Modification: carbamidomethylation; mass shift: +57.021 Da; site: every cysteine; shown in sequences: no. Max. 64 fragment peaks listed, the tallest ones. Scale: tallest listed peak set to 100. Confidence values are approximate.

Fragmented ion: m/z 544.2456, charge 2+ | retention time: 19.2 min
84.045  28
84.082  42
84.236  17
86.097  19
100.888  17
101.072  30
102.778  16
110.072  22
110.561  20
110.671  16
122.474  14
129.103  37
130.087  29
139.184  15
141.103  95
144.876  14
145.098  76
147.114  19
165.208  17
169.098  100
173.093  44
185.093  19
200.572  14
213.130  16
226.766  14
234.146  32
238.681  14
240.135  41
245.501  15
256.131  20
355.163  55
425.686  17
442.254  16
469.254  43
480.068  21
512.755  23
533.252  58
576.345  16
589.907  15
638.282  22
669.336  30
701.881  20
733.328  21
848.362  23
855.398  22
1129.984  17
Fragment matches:
| m/z | ion |
|---|---|
| 84.045 | immonium E-H2O |
| 141.103 | a2 |
| 169.098 | b2 |
| 240.135 | b3 |
| 355.163 | b4 |
| 469.254 | y5-CH4SO |
| 533.252 | y5 |
| 669.336 | y7-CH4SO |
| 733.328 | y7 |
| 848.362 | y8 |
| 855.398 | y9-CH4SO |
Proposed peptide: PAADAEPGM(ox)GR
Probability: 90%
Modified residues: oxidation on M9 | Calculated mass: 1086.4764 Da | Explained intensity: 40% | Cleavages seen: 4 of 10 | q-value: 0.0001 | Taxon: Sparus aurata | Observed mass: 1086.477 Da

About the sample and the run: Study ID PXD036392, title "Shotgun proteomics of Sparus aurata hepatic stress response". Sample source (organism): Sparus aurata. Cleaved with trypsin. MS instrument: Q Exactive.